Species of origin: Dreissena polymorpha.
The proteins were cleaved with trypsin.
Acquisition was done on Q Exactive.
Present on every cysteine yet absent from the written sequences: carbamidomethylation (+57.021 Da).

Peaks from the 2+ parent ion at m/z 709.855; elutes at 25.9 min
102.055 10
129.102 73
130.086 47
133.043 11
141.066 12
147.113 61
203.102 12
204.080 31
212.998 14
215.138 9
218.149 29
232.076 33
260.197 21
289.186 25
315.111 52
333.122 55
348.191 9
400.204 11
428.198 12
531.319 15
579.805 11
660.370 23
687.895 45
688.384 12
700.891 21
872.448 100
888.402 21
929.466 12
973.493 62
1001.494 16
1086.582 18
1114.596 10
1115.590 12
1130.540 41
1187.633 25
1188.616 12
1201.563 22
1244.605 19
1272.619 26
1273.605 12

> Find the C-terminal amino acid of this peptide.
K, lysine.

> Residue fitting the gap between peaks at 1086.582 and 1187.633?
The gap is 101.051, which matches threonine (T), residue mass 101.048.

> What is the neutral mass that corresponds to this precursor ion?
First m/z − 1.00728, then × 2: 1417.695 Da.

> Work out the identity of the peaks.
y1 +K at 147.113, y4 +ERV at 531.319, y5 +E at 660.370, y7 +PD at 872.448, y8 +T at 973.493, y9 +I at 1086.582, y10 +T at 1187.633, b2 +CA at 232.076, b3 +T at 333.122, y1-18 at 129.102, y1-17 at 130.086, b3-18 at 315.111, b4-18 at 428.198, a1 at 133.043, a2 at 204.080, TI internal at 215.138, imm(E) at 102.055

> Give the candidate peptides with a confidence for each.
CATITPDEERVK
Estimated probability: 90%
Competing matches: none
Likely co-fragmented peptide: TTEEARAELEAAK [z=2] - b2 at 203.102, y2 at 218.149, y3 at 289.186, b8 at 888.402, b9 at 1001.494, b10 at 1130.540, b11 at 1201.563